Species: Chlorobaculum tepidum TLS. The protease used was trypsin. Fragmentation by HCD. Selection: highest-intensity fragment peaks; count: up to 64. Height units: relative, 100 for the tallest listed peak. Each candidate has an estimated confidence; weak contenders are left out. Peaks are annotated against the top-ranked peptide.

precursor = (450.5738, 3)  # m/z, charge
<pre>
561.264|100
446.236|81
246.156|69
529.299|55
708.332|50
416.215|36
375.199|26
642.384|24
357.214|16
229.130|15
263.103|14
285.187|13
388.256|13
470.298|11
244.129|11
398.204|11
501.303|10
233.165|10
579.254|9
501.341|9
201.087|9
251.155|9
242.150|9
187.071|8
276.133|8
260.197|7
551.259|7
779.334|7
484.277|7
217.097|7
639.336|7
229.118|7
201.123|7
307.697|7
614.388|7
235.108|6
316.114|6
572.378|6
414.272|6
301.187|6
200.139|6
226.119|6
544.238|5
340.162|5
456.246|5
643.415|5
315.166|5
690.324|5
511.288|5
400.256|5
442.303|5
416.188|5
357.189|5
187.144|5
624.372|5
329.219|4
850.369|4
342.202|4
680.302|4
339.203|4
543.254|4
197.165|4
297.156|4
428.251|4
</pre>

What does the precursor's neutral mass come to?
1348.700 Da, obtained as 3 × (m/z − 1.00728).

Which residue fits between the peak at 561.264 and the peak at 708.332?
The separation is 147.068, consistent with phenylalanine (F) at residue mass 147.068.

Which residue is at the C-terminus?
Arginine, R.

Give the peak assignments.
* 246.156 = y(2)
* 375.199 = y(3)
* 446.236 = y(4)
* 561.264 = y(5)
* 708.332 = y(6)
* 301.187 = b(3)
* 416.215 = b(4)
* 529.299 = b(5)
* 642.384 = b(6)
* 229.130 = y(2)-NH3
* 357.189 = y(3)-H2O
* 543.254 = y(5)-H2O
* 544.238 = y(5)-NH3
* 690.324 = y(6)-H2O
* 398.204 = b(4)-H2O
* 511.288 = b(5)-H2O
* 624.372 = b(6)-H2O
* 501.303 = a(5)
* 614.388 = a(6)
* 187.071 = internal DA
* 200.139 = internal AK
* 201.087 = internal AE
* 201.123 = internal DI-CO
* 229.118 = internal DI
* 235.108 = internal FD-CO
* 244.129 = internal KD
* 263.103 = internal FD
* 315.166 = internal AKD
* 316.114 = internal DAE
* 342.202 = internal DIL
* 357.214 = internal KDI
* 428.251 = internal AKDI
* 470.298 = internal KDIL

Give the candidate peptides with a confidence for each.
{"TAKDILFDAEAR": "99%"}

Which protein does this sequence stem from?
Chaperonin GroEL (groEL, Q8KF02), residues 2 to 13.

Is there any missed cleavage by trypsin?
1; cleavage was missed after K3.

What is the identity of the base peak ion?
At m/z 561.264: y(5), corresponding to the last 5 residues (DAEAR), charge 1+.

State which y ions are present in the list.
y2, y3, y4, y5 and y6.